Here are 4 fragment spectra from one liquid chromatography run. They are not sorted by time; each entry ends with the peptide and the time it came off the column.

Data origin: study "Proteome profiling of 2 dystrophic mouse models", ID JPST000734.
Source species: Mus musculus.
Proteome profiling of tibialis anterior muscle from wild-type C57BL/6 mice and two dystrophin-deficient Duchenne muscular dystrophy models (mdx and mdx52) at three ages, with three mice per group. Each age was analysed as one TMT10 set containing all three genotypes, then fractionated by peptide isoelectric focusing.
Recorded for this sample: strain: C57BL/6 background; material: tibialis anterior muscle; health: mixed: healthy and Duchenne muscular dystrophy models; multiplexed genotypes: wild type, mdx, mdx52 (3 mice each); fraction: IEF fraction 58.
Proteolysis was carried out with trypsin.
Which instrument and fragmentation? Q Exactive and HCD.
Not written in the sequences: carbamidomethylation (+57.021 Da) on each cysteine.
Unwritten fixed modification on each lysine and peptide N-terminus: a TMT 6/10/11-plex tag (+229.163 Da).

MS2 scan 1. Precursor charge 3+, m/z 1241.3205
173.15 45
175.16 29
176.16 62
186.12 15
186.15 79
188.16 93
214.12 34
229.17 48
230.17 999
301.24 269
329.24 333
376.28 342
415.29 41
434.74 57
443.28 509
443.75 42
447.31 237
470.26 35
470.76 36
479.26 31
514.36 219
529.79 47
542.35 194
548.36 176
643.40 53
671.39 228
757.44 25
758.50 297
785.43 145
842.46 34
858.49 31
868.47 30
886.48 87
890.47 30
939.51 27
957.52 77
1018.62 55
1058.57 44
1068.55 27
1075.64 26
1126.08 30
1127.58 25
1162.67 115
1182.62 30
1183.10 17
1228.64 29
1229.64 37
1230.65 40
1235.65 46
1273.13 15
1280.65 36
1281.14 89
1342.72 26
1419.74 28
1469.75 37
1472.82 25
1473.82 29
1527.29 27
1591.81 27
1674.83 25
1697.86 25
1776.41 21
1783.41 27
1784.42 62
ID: VNVENTATSTILNINECVRSDSGPYPLTAK
Confidence: 99%
Not ruled out: none found
What each peak is: {"int(NV-CO)": 186.12, "int(NV)": 214.12, "cleaved tag": 230.17, "a1": 301.24, "b1": 329.24, "y1": 376.28, "a2": 415.29, "b2": 443.28, "y2": 447.31, "a3": 514.36, "b3": 542.35, "y3": 548.36, "a4": 643.40, "b4": 671.39, "a5": 757.44, "y5": 758.50, "b5": 785.43, "a6": 858.49, "b6-H2O": 868.47, "b6": 886.48, "y14++": 890.47, "b7-H2O": 939.51, "b7": 957.52, "y7": 1018.62, "b8": 1058.57, "y17++": 1068.55, "y8": 1075.64, "b9-H2O": 1127.58, "y9": 1162.67, "b10-H2O": 1228.64, "b10-H2O iso1": 1229.64, "b10-H2O iso2": 1230.65, "parent-NH3+++": 1235.65, "b21++": 1280.65, "b21++ iso1": 1281.14, "b12": 1472.82, "b12 iso1": 1473.82}
Recorded at 54.3 min

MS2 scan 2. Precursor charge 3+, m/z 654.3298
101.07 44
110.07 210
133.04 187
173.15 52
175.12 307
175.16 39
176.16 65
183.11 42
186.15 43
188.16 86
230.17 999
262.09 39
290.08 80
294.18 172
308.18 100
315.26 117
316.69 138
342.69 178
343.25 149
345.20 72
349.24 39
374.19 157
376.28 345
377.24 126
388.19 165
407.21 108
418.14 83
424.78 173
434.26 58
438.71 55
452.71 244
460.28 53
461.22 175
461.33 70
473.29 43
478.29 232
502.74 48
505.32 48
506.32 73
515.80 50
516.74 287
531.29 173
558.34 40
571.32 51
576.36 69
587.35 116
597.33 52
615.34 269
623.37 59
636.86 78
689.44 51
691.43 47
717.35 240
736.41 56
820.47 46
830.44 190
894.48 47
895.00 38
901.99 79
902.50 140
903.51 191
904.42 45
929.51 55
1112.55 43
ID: FTHCEQVLGEGALDR
Confidence: 99%
Not ruled out: none found
What each peak is: {"immonium Q": 101.07, "immonium H": 110.07, "immonium C(cam)": 133.04, "y1": 175.12, "cleaved tag": 230.17, "b3++": 308.18, "a1": 349.24, "b1": 377.24, "b4++": 388.19, "y8-NH3++": 407.21, "int(CEQ)": 418.14, "b5++": 452.71, "b2-H2O": 460.28, "b2": 478.29, "b6++": 516.74, "y5": 531.29, "a3": 587.35, "b3-H2O": 597.33, "b3": 615.34, "y7": 717.35, "y8": 830.44, "b5": 904.42, "y9": 929.51}
Recorded at 38.1 min

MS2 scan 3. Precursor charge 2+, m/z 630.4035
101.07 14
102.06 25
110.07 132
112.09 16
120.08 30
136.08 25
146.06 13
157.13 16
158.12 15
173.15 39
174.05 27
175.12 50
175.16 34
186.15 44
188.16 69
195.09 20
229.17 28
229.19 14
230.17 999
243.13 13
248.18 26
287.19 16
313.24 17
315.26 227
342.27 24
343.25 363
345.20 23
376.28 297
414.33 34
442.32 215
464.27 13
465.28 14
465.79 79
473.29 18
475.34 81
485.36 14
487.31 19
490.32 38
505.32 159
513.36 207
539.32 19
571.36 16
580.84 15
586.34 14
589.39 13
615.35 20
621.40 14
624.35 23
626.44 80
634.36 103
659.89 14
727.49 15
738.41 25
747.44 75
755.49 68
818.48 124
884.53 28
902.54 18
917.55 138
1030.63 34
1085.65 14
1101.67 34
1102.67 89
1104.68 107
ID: IVALEEK
Confidence: 90%
Not ruled out: LVAIEEK [5%]
The I/L forms fit the peaks equally well.
What each peak is for the leading candidate: {"immonium E": 102.06, "cleaved tag": 230.17, "int(LE)": 243.13, "a1": 315.26, "b1": 343.25, "y1": 376.28, "a2": 414.33, "b2": 442.32, "a3": 485.36, "y2-H2O": 487.31, "y2": 505.32, "b3": 513.36, "parent-H2O++": 621.40, "b4": 626.44, "y3": 634.36, "a5": 727.49, "y4": 747.44, "b5": 755.49, "y5": 818.48, "b6": 884.53, "y6": 917.55}
Recorded at 43.1 min

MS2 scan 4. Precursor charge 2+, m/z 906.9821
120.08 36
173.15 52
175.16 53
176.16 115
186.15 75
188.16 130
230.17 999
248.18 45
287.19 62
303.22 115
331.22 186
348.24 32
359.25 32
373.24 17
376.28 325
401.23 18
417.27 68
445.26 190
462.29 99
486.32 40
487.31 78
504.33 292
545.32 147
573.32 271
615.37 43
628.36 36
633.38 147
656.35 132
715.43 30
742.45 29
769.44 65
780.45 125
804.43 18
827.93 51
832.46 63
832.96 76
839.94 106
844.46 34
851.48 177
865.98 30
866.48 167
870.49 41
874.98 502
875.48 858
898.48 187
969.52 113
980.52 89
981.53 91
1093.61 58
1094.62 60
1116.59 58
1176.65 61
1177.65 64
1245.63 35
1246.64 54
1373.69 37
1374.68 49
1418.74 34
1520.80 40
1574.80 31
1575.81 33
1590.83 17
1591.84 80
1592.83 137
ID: TNQM(+15.99)LEAFEQK
Confidence: 99%
Not ruled out: none found
What each peak is: {"immonium F": 120.08, "cleaved tag": 230.17, "a1": 303.22, "b1": 331.22, "y1-NH3": 359.25, "y1": 376.28, "a2": 417.27, "b2": 445.26, "y2-H2O": 486.32, "y2-NH3": 487.31, "y2": 504.33, "a3": 545.32, "b3": 573.32, "y3-H2O": 615.37, "y3": 633.38, "b4-CH4SO": 656.35, "b5-CH4SO": 769.44, "y4": 780.45, "y5": 851.48, "parent-CH4SO++": 874.98, "parent-CH4SO++ iso1": 875.48, "b6-CH4SO": 898.48, "b7-CH4SO": 969.52, "y6": 980.52, "y6 iso1": 981.53, "y7": 1093.61, "y7 iso1": 1094.62, "b8-CH4SO": 1116.59, "y8-CH4SO": 1176.65, "y8-CH4SO iso1": 1177.65, "b9-CH4SO": 1245.63, "b10-CH4SO": 1373.69, "b10-CH4SO iso1": 1374.68, "y10-CH4SO": 1418.74}
Recorded at 39.6 min